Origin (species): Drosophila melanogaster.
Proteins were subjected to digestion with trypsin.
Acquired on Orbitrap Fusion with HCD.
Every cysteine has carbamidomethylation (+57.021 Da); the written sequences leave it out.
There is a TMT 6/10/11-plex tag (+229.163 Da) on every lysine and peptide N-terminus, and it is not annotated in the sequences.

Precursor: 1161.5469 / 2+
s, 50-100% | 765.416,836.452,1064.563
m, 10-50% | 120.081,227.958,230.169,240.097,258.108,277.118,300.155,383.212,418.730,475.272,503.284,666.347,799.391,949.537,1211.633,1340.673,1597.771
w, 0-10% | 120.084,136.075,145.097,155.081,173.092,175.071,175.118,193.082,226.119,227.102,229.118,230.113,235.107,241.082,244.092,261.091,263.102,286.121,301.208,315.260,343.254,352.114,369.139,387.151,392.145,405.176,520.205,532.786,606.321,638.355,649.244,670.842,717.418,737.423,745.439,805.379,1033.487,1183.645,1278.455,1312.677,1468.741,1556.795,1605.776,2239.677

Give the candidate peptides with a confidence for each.
LCYVALDFEQEMATAASSS
ID confidence: firm, 99%

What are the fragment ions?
{"1064.563": "b7", "836.452": "b5", "765.416": "b4", "949.537": "b6", "120.081": "imm F", "1340.673": "b9", "1211.633": "b8", "666.347": "b3", "258.108": "internal EQ", "230.169": "intact tag", "503.284": "b2", "240.097": "internal EQ-H2O", "1597.771": "b11", "300.155": "internal ALD", "277.118": "internal FE", "173.092": "internal AT", "737.423": "a4", "235.107": "internal DF-CO", "343.254": "b1", "638.355": "a3", "369.139": "internal EQE-H2O", "315.260": "a1", "175.071": "y2-H2O", "392.145": "internal DFE", "405.176": "internal FEQ", "230.113": "internal AAS", "1468.741": "b10", "136.075": "imm Y", "1312.677": "a9", "193.082": "y2", "263.102": "internal DF", "155.081": "internal AT-H2O", "229.118": "internal LD", "387.151": "internal EQE", "261.091": "internal EM", "145.097": "internal AT-CO", "520.205": "internal DFEQ"}

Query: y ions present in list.
y2.

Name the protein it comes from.
Actin-5C (Act5C, P10987), residues 217 to 235; it is shared, with other genes numbering 1.